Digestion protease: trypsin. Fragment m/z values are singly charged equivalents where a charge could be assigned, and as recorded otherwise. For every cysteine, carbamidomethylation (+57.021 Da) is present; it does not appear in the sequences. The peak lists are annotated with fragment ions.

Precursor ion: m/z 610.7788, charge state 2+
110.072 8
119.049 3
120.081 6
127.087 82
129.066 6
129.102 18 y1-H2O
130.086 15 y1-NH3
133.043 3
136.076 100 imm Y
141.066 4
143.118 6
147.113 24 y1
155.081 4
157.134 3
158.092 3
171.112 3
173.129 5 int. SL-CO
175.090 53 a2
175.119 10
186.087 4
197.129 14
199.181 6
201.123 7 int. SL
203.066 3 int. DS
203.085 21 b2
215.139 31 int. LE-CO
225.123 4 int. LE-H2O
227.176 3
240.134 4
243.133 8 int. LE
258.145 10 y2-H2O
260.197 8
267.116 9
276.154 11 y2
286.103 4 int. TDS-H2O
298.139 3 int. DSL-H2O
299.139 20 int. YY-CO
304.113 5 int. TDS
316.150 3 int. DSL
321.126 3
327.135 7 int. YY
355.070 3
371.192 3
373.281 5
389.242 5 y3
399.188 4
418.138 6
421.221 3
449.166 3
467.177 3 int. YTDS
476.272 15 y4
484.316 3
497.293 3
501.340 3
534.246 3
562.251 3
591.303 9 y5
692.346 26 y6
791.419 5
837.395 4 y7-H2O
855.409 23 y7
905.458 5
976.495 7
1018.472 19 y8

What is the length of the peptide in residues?
Length: 10 residues.

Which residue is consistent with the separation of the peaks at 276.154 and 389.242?
The two peaks differ by 113.088; this matches leucine or isoleucine (L/I), residue mass 113.084.

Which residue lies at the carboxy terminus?
Lysine, i.e. K.

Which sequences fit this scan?
AMYYTDSLEK (0.99)

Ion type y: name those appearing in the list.
y1, y2, y3, y4, y5, y6, y7 and y8.

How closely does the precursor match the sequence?
Computed m/z 610.7788, giving 0.0 ppm error.